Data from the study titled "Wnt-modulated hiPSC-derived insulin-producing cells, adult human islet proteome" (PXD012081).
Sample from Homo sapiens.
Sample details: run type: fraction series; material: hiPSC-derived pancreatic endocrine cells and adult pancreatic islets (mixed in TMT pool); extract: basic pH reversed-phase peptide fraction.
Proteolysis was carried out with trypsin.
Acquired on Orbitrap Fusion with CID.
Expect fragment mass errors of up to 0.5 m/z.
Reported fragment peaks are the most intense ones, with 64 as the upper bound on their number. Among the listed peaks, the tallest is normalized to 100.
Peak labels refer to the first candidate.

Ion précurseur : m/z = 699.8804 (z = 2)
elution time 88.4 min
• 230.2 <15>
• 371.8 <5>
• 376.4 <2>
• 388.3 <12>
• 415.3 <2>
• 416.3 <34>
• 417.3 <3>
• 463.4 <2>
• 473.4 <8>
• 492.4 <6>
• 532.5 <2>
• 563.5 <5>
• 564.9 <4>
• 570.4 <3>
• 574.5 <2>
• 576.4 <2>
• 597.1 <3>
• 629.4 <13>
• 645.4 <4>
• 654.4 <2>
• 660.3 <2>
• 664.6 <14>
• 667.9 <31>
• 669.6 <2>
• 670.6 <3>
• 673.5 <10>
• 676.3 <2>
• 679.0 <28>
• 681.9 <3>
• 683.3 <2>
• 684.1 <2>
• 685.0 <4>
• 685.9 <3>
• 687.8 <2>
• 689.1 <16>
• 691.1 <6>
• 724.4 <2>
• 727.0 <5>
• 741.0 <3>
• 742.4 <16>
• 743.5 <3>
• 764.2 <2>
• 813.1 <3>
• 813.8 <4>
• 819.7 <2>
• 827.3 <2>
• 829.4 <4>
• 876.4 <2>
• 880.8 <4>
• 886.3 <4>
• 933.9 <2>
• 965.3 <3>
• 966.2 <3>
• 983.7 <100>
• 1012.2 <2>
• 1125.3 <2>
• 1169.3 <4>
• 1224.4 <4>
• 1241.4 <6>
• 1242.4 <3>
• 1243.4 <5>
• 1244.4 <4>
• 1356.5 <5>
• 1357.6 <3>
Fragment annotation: y7 (829.4) | y7^2 (415.3) | y9 +PG (983.7) | y9^2 (492.4) | b1 +[+229.1629]-W (416.3) | b3 +PG (570.4) | b5 +PC[+57.0215] (827.3) | a1 (388.3) | parent-H2O^2 (691.1) | b1+i (417.3)
Possible peptides:
#1 [+229.1629]-WPGPC[+57.0215]ANLVR: confident
Backbone bonds with an ion: 3 of 9; Taxon: Homo sapiens; Precursor neutral mass: 1397.746 Da; Residues the ladder does not order: P2-G3, P4-C5, A6-R10